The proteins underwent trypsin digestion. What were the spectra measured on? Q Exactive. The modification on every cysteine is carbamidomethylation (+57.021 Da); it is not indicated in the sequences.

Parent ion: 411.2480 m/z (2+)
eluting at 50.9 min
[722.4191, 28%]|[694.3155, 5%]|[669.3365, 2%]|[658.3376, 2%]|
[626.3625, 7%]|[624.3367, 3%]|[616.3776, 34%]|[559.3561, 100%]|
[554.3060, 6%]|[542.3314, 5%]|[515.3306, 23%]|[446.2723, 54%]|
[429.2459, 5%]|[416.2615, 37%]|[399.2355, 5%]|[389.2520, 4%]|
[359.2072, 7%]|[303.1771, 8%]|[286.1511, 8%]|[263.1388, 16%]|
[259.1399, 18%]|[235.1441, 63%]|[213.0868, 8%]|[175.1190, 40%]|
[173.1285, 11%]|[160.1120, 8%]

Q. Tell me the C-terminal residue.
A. R = arginine.

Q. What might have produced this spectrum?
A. VYLGITR [almost certain]

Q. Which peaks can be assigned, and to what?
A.
175.1190  y1
389.2520  y3
446.2723  y4
559.3561  y5
722.4191  y6
263.1388  b2
259.1399  y2-NH3
429.2459  y4-NH3
542.3314  y5-NH3
235.1441  a2

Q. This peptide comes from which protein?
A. Haptoglobin (hp, A0A1S3PTD3), residues 109 to 115 (other genes whose proteins hold it: 1).

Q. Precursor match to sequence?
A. Theory gives m/z 411.2476; the error is then +0.9 ppm.

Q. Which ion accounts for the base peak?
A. The ion y5 gives the peak at m/z 559.3561; it corresponds to the last 5 residues (LGITR), charge 1+.